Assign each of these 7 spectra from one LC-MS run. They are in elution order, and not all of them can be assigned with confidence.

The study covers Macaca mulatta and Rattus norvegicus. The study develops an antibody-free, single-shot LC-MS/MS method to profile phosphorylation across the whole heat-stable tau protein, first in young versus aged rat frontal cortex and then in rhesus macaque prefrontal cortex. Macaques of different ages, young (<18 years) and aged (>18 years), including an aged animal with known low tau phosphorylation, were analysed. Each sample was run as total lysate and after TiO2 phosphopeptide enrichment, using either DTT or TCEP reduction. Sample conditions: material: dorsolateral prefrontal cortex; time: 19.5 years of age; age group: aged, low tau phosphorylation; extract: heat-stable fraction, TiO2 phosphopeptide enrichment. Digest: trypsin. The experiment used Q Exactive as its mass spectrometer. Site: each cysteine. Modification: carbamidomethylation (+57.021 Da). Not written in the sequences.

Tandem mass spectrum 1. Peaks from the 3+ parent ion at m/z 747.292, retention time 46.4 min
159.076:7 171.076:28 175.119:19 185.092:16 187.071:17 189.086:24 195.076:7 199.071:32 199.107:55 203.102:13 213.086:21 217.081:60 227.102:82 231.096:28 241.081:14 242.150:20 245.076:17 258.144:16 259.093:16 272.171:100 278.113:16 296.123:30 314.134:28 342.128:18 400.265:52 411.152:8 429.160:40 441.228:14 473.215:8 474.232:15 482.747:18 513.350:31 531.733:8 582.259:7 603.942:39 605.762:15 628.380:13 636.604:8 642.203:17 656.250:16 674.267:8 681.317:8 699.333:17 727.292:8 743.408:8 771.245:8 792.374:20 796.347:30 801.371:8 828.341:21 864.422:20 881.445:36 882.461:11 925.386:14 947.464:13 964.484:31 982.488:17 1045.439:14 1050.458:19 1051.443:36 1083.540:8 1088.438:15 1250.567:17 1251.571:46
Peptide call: no peptide assigned

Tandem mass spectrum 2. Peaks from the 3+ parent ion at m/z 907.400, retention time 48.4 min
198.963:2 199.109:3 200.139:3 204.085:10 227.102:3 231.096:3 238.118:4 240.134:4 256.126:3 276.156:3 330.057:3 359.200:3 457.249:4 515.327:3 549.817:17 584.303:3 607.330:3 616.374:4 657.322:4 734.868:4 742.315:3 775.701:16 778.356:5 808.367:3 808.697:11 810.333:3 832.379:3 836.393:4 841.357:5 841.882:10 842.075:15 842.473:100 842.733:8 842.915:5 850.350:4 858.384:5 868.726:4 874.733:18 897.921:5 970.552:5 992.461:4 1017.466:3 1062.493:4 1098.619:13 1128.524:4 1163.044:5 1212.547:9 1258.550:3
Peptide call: KAPSASDS[Phospho]DSKADS[Phospho]DGAKPETVAVAR (long shot) / KAPS[Phospho]ASDSDSKADS[Phospho]DGAKPETVAVAR (long shot) / KAPSAS[Phospho]DSDSKADS[Phospho]DGAKPETVAVAR (long shot) / KAPSASDS[Phospho]DS[Phospho]KADSDGAKPETVAVAR (long shot)
Localization is not certain.
Annotation, taking the likeliest candidate: 199.11 -> internal PE-CO, 200.14 -> b2, 227.10 -> internal PE, 231.10 -> internal ET, 238.12 -> internal APS-H2O, 256.13 -> internal APS, 515.33 -> y5, 549.82 -> y11 2+, 607.33 -> y12 2+, 616.37 -> y6, 657.32 -> b7, 734.87 -> y15-H3PO4 2+, 841.36 -> b9-H3PO4, 842.47 -> y8, 874.73 -> p-H3PO4 3+, 970.55 -> y9, 1098.62 -> y11

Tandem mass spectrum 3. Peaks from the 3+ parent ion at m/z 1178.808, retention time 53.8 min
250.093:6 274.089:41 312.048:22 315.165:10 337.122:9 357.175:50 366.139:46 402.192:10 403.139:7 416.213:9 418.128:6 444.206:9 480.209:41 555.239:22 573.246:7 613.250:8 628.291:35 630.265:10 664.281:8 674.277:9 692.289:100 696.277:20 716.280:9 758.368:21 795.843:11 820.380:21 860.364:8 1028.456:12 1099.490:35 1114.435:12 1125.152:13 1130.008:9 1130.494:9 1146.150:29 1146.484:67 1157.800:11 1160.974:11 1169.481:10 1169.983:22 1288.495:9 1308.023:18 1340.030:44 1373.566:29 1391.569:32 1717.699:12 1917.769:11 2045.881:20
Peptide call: NLESEGKPEDEGSTEDEAKS[Phospho]DEEEKPDM[Oxidation]EGK (very likely)
Modifications: phosphorylation on S20 and oxidation on M28 | Monoisotopic mass: 3533.4036 Da | Intensity explained: 69% | Bond coverage: 12 of 30
Annotation: 315.17 -> y3-H2O, 357.18 -> b3, 416.21 -> a4, 444.21 -> b4, 480.21 -> y4, 555.24 -> b5-H2O, 573.25 -> b5, 613.25 -> b6-NH3, 628.29 -> y6-CH4SO, 630.27 -> b6, 674.28 -> y6-H2O, 692.29 -> y6, 696.28 -> y12-H3PO4 2+, 758.37 -> b7, 795.84 -> y14-H3PO4 2+, 820.38 -> y7, 860.36 -> y15-H3PO4 2+, 1099.49 -> b10, 1146.15 -> p-H3PO4 3+, 1146.48 -> p-H3PO4 3+ isotope, 1169.48 -> y21-H3PO4 2+, 1169.98 -> y21-H3PO4 2+ isotope, 1340.03 -> y24-H3PO4 2+, 1391.57 -> y12-H3PO4, 1717.70 -> b16, 1917.77 -> b18, 2045.88 -> b19

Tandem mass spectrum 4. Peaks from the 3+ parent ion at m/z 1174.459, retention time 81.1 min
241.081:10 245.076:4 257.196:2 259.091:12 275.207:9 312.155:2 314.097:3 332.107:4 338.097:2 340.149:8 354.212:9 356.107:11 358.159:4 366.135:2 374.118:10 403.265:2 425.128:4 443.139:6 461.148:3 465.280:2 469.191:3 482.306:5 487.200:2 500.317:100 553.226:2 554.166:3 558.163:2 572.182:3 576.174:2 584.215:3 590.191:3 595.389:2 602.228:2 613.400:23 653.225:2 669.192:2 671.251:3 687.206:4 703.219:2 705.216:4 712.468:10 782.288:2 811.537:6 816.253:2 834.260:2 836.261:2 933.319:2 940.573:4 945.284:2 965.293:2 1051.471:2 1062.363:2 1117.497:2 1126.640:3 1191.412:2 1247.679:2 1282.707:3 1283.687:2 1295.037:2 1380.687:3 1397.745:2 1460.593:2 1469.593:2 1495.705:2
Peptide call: EVEEDSEDEEMSEDEEDDS[Phospho]SGEEVVIPQKK (toss-up) / EVEEDSEDEEMSEDEEDDSS[Phospho]GEEVVIPQKK (toss-up)
Localization is not certain.
Annotation, taking the likeliest candidate: 241.08 -> internal EE-H2O, 245.08 -> internal ED, 257.20 -> y2-H2O, 259.09 -> internal EE, 275.21 -> y2, 314.10 -> internal EDS-H2O, 332.11 -> internal EDS, 340.15 -> b3-H2O, 354.21 -> internal PQK, 356.11 -> internal EED-H2O, 358.16 -> b3, 374.12 -> internal EED, 403.27 -> y3, 461.15 -> internal EEDS, 469.19 -> b4-H2O, 482.31 -> y4-H2O, 487.20 -> b4, 500.32 -> y4, 584.22 -> b5-H2O, 602.23 -> b5, 613.40 -> y5, 671.25 -> b6-H2O, 712.47 -> y6, 811.54 -> y7, 940.57 -> y8, 1051.47 -> y19-H3PO4 2+, 1062.36 -> b9, 1126.64 -> y10, 1191.41 -> b10, 1495.71 -> y13

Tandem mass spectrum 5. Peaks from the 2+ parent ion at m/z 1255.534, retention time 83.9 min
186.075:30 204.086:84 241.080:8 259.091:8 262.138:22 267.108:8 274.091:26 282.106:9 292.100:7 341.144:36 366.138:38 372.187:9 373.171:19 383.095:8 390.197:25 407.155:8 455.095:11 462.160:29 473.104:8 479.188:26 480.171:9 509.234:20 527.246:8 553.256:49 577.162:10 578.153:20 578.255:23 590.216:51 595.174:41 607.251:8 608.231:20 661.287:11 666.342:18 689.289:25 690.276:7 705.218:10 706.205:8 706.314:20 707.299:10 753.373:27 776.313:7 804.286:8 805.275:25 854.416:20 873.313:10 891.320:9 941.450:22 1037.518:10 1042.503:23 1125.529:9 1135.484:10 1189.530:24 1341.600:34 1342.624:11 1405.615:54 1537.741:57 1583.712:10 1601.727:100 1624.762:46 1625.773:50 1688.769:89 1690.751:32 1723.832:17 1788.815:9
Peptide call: QSS[Phospho]PDQVSPVSEM[Oxidation]TSTSLYQDK (likely) / QS[Phospho]SPDQVSPVSEM[Oxidation]TSTSLYQDK (long shot)
Localization is not certain.
Annotation, taking the likeliest candidate: 262.14 -> y2, 341.14 -> internal PDQ, 372.19 -> y3-H2O, 373.17 -> y3-NH3, 383.10 -> b3, 390.20 -> y3, 407.16 -> internal YQD, 527.25 -> internal PDQVS, 553.26 -> y4, 577.16 -> b5-H2O, 578.15 -> b5-NH3, 595.17 -> b5, 661.29 -> internal PVSEM[Oxidation]T, 666.34 -> y5, 705.22 -> b6-H2O, 706.21 -> b6-NH3, 753.37 -> y6, 804.29 -> b7-H2O, 805.28 -> b7-NH3, 854.42 -> y7, 891.32 -> b8-H2O, 941.45 -> y8, 1042.50 -> y9, 1125.53 -> y10-CH4SO, 1189.53 -> y10, 1405.62 -> y12, 1583.71 -> y14-H2O, 1601.73 -> y14, 1624.76 -> y15-CH4SO, 1625.77 -> y15-CH4SO isotope, 1688.77 -> y15, 1723.83 -> y16-CH4SO

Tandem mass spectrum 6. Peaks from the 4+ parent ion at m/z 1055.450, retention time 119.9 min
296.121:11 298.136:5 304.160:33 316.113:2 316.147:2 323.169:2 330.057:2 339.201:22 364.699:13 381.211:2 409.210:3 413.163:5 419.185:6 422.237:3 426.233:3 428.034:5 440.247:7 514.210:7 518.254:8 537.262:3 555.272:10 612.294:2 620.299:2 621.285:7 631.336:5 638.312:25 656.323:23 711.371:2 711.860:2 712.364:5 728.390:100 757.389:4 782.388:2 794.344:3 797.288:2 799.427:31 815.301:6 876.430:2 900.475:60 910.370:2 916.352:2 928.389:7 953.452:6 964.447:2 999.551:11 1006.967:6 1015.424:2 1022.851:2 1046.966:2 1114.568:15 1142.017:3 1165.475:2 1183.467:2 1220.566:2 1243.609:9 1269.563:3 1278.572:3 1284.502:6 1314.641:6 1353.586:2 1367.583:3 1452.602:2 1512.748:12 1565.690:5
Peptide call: ESPLQTPAEDGSEELGS[Phospho]ETSDAKST[Phospho]PTAEDVTAPLVDER (long shot) / ESPLQTPAEDGS[Phospho]EELGSETSDAKST[Phospho]PTAEDVTAPLVDER (long shot) / ESPLQTPAEDGSEELGS[Phospho]ETSDAKS[Phospho]TPTAEDVTAPLVDER (long shot) / ESPLQTPAEDGS[Phospho]EELGSETSDAKS[Phospho]TPTAEDVTAPLVDER (long shot)
Localization is not certain.
Annotation, taking the likeliest candidate: 296.12 -> b3-H2O, 298.14 -> internal PAE, 304.16 -> y2, 316.11 -> internal AED, 316.15 -> internal DVT, 339.20 -> internal PLQ, 364.70 -> y6 2+, 409.21 -> b4-H2O, 413.16 -> internal PAED, 419.19 -> y3, 426.23 -> internal SPLQ, 440.25 -> internal PLQT, 514.21 -> internal PTAED, 518.25 -> y4, 537.26 -> b5-H2O, 555.27 -> b5, 631.34 -> y5, 638.31 -> b6-H2O, 656.32 -> b6, 728.39 -> y6, 799.43 -> y7, 900.48 -> y8, 953.45 -> b9, 999.55 -> y9, 1114.57 -> y10, 1142.02 -> y21 2+, 1243.61 -> y11, 1269.56 -> y24-H3PO4 2+, 1314.64 -> y12, 1452.60 -> b14-H2O, 1512.75 -> y14, 1565.69 -> b15-H2O

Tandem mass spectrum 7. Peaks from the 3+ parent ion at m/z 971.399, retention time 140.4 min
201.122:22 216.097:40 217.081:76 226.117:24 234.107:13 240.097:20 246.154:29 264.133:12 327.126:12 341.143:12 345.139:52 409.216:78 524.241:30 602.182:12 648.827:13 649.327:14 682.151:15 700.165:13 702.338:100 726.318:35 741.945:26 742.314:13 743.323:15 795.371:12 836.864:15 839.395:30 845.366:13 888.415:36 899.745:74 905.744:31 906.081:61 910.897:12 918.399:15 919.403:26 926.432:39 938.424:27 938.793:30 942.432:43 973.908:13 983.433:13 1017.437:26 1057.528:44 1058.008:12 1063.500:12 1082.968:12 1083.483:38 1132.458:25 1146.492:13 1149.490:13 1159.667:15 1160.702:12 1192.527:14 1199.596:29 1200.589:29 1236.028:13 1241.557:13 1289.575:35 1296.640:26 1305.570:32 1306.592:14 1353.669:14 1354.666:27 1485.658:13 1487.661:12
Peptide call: SEQSSM[Oxidation]SIEFGQES[Phospho]PEHSLAMDFSR (likely) / SEQSSM[Oxidation]S[Phospho]IEFGQESPEHSLAMDFSR (long shot) / SEQSS[Phospho]M[Oxidation]SIEFGQESPEHSLAMDFSR (long shot)
Localization is not certain.
Annotation, taking the likeliest candidate: 217.08 -> b2, 327.13 -> b3-H2O, 345.14 -> b3, 409.22 -> y3, 524.24 -> y4, 726.32 -> y6, 836.86 -> y15-H3PO4 2+, 839.40 -> y7, 926.43 -> y8, 1063.50 -> y9, 1192.53 -> y10, 1289.58 -> y11, 1487.66 -> y13-H3PO4